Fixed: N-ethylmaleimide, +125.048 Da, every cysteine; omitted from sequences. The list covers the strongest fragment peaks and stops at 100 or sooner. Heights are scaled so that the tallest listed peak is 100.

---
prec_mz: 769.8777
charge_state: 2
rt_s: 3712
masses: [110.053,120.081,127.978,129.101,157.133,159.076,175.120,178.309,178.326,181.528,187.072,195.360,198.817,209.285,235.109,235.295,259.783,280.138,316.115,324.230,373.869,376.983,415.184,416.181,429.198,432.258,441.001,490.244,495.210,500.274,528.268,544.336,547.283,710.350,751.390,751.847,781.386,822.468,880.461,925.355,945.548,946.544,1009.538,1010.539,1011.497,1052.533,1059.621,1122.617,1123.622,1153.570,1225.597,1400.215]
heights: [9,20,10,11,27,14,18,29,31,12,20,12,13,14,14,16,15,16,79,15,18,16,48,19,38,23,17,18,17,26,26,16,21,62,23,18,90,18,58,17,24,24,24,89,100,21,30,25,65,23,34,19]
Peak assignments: 1011.497 y9, 781.386 y7, 710.350 y6, 880.461 y8, 429.198 b4, 1225.597 y11, 157.133 a2, 528.268 b5, 500.274 a5, 432.258 y4, 547.283 y5, 175.120 y1
Suggested sequence: ALEDVMVAYDGTVR
Match confidence: 0.99
Next best: none close
Calculated mass: 1537.7446 Da
Share of listed intensity explained: 36%
Backbone bonds with an ion: 9 of 13
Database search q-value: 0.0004

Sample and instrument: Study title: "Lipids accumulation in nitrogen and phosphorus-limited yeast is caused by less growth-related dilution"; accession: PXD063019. Species listed for the study: Yarrowia lipolytica and Rhodotorula toruloides. The sample: strain: IFO0880; material: cells; method: label-free data-dependent acquisition, Orbitrap Fusion Lumos. The enzyme used for digestion was trypsin. Fragmented by HCD.